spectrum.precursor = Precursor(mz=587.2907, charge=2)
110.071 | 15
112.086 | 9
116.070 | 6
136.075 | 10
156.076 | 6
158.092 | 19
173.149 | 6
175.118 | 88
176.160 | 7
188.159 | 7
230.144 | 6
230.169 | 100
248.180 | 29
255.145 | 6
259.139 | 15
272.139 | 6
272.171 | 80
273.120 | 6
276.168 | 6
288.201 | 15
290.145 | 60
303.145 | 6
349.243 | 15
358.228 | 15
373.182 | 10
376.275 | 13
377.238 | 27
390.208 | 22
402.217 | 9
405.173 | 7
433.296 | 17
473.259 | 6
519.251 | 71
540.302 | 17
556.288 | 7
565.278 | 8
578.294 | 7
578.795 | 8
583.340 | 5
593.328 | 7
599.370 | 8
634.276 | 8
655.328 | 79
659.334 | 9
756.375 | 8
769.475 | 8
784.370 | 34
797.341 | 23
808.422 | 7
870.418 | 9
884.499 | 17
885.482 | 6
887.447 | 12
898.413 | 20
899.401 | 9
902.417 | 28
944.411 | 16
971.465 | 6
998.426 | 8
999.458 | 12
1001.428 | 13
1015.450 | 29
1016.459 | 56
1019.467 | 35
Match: (tmt)-FYDENTR, probability 99%
Modified residues: a TMT 6/10/11-plex tag on the N-terminus | Precursor error: +0.3 ppm | Intensity explained: 49% | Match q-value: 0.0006
Labelled peaks: {"y1+": 175.118, "y2+": 276.168, "y3+": 390.208, "y4+": 519.251, "y5+": 634.276, "y6+": 797.341, "b1+": 377.238, "b2+": 540.302, "b3+": 655.328, "b4+": 784.370, "b5+": 898.413, "b6+": 999.458, "y1-NH3+": 158.092, "y2-NH3+": 259.139, "y3-NH3+": 373.182, "a1+": 349.243, "a4+": 756.375, "a5+": 870.418, "a6+": 971.465, "imm R-NH3": 112.086, "imm Y": 136.075, "tag ion": 230.169}

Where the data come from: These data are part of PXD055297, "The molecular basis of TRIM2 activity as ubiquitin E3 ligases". The study's record names Homo sapiens and Mus musculus. Sample conditions: method: TMT isobaric labelling, high pH reversed-phase fractionation, nanoLC-MS/MS DDA; fraction: fraction 7. Cleaved with trypsin. How were the ions fragmented? By HCD.